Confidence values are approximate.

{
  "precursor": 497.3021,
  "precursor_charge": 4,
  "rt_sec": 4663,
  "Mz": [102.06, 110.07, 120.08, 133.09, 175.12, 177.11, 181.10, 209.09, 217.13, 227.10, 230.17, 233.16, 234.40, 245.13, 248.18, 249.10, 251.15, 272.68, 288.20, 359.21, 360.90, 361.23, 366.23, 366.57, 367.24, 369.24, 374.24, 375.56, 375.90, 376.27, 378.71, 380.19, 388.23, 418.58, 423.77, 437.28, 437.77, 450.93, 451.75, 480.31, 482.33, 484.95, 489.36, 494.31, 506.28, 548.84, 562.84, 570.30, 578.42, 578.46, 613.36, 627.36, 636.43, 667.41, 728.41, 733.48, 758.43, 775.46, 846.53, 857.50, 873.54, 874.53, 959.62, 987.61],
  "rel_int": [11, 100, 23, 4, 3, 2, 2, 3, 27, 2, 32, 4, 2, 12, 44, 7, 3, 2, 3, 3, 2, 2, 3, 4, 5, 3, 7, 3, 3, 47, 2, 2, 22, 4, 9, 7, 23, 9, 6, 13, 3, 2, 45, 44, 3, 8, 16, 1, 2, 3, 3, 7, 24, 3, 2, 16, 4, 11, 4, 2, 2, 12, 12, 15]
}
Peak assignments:
ion	m/z
y1 +K(tmt)	376.27
y2 +L	489.36
y3 +F	636.43
y4 +P	733.48
y4^2+	367.24
b4	775.46
b4^2+	388.23
b5 +V	874.53
b5^2+	437.77
b6 +L	987.61
b6^2+	494.31
b7^2+ +H	562.84
b7^3+	375.56
b8^2+ +E	627.36
b8^3+	418.58
b9^3+ +P	450.93
b2-NH3	482.33
b4-NH3	758.43
b5-NH3	857.50
a5	846.53
a6	959.62
internal-EP-H2O	209.09
internal-PF-CO	217.13
internal-EP	227.10
internal-PF	245.13
internal-LH	251.15
internal-LHE	380.19
Imm-E	102.06
Imm-H	110.07
Imm-F	120.08
tag ion	230.17
b7^3+ iso1	375.90
Best match: (tmt)-RLFEVLHEPFLK(tmt)
Conf.: 99%
Modified residues: a TMT 6/10/11-plex tag on the N-terminus and a TMT 6/10/11-plex tag on K12; Elemental formula: C90[13C]8H154N20[15N]2O21; Calculated monoisotopic mass: 1985.1868 Da; Precursor mass error: -3.8 ppm; Backbone bonds with an ion: 8 of 11; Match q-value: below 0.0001; Measured neutral mass: 1985.179 Da; Residues the ladder does not order: R1-E4

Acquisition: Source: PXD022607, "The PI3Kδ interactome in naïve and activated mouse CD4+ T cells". In terms of species, the sample is from Mus musculus. Experimental condition: material: CD4+ T cell blasts; extract: streptavidin affinity purification; mixed: p110δ-AviTag vs control pull-down, unstimulated vs TCR-stimulated. Proteolysis: trypsin. The instrument was Q Exactive Plus, and the fragmentation method was HCD.